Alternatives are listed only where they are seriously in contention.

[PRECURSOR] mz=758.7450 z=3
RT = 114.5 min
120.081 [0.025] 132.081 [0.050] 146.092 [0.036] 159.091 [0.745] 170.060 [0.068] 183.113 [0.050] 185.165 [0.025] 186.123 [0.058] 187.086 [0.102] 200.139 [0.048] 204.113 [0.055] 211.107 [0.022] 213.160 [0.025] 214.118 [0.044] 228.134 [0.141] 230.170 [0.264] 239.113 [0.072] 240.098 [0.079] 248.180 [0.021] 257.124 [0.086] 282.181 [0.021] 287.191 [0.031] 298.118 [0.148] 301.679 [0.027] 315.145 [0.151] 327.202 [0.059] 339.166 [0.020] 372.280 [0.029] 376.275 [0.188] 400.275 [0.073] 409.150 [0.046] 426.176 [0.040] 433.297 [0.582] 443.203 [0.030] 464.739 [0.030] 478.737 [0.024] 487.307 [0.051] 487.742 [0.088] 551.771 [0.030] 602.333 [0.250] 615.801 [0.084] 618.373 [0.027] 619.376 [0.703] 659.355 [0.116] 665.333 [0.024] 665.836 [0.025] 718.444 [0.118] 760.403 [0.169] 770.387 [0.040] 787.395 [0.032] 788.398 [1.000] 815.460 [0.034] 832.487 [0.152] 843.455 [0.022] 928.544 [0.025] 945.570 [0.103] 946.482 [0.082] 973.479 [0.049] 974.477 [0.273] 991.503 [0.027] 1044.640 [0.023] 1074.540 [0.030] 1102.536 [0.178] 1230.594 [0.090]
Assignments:
376.275,y1
433.297,y2
619.376,y3
718.444,y4
832.487,y5
945.570,y6
1044.640,y7
287.191,b1
400.275,b2
487.307,b3
602.333,b4
659.355,b5
788.398,b6
974.477,b7
1102.536,b8
1230.594,b9
301.679,y3-NH3 2+
815.460,y5-NH3
928.544,y6-NH3
770.387,b6-H2O
372.280,a2
760.403,a6
946.482,a7
1074.540,a8
185.165,int(VL-CO)
186.123,int(NV-CO)
200.139,int(QV-CO)
213.160,int(VL)
214.118,int(NV)
228.134,int(QV)
257.124,int(QQ)
315.145,int(WQ)
327.202,int(VLN)
443.203,int(WQQ)
159.091,Imm-W
230.170,cleaved tag
Candidate peptides:
1. (+229.16)-GLSDGEWQQVLNVWGK(+229.16) [99%]
Mods: a TMT 6/10/11-plex tag on the N-terminus and a TMT 6/10/11-plex tag on K16 | Theoretical neutral mass: 2273.2210 Da | Cleavages seen: 15 of 15 | Source protein: Myoglobin (MB, P68082) | Organism: Equus caballus | Observed mass: 2273.213 Da

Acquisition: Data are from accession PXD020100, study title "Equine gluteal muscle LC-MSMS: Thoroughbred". The sample was sourced from Equus caballus. Sample details: strain: Thoroughbred; material: gluteus medius muscle; mixed groups: 5 RER-susceptible and 5 control horses in one TMT11 multiplex. Proteins were proteolysed with trypsin. These spectra were measured on Q Exactive HF.